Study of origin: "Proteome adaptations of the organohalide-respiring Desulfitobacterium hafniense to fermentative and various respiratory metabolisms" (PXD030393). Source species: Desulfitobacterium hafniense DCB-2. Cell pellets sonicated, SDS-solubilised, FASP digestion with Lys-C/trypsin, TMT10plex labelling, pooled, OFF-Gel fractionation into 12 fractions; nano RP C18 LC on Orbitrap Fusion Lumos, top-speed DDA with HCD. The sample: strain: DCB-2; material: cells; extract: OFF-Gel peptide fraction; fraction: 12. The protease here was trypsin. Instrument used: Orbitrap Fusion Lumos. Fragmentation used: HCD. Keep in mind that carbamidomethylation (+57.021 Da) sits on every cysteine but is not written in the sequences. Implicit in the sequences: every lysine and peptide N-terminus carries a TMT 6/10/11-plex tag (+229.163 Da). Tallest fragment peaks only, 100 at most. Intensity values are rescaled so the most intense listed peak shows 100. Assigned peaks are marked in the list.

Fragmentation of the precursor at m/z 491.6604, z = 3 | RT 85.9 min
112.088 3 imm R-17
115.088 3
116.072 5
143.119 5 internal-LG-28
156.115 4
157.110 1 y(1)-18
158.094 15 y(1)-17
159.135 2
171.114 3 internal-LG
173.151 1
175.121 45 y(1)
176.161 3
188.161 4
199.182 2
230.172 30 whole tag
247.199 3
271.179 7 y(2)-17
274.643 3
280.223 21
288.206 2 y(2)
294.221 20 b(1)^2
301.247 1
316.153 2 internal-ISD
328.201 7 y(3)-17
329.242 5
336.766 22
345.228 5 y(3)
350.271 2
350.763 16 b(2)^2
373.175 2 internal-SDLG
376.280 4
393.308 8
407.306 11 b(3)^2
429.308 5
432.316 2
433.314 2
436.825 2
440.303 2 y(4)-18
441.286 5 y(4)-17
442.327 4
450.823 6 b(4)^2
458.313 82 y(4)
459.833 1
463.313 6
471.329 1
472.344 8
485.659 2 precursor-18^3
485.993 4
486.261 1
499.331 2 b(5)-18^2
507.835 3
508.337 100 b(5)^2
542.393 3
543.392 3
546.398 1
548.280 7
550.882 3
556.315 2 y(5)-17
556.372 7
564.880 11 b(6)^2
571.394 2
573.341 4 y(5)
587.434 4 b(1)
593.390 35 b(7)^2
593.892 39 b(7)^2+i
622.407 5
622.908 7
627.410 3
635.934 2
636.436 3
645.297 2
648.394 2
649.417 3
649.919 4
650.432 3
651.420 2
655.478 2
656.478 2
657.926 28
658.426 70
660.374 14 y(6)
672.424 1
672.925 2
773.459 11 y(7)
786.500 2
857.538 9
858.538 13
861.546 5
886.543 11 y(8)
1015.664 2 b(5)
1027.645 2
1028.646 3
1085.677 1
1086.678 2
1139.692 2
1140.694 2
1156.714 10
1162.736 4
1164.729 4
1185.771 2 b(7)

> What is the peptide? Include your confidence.
1. KIISDLGLR: almost certain